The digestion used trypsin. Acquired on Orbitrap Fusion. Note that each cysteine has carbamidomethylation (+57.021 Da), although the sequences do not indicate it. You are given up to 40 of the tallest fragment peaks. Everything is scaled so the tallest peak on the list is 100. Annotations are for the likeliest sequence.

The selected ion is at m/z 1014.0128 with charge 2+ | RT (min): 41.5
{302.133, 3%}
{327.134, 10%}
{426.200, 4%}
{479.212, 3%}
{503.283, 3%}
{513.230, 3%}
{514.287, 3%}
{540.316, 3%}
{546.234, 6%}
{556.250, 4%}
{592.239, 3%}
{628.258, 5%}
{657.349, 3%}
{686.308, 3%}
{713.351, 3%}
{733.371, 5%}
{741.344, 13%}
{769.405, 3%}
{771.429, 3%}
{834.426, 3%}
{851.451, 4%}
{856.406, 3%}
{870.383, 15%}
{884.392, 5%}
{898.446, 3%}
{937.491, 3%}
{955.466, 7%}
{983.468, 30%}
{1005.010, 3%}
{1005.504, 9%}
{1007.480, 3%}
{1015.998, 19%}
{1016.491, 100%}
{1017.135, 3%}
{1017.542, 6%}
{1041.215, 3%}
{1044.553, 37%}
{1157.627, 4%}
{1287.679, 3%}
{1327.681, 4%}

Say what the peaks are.
y5 503.283
y7 +TE 733.371
y8 +T 834.426
y10 +PL 1044.553
y11 +I 1157.627
b2 +YY 327.134
b3 +V 426.200
b4 +S 513.230
b5 +D 628.258
b6 +L 741.344
b7 +E 870.383
b8 +I 983.468
a6 713.351
prec-18^2 1005.010
prec-17^2 1005.504
VSD internal 302.133

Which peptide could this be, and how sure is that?
  YYVSDLEIPLTTEGLADK, almost certain

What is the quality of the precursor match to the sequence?
Calculation gives m/z 1014.0146, hence an error of -1.8 ppm.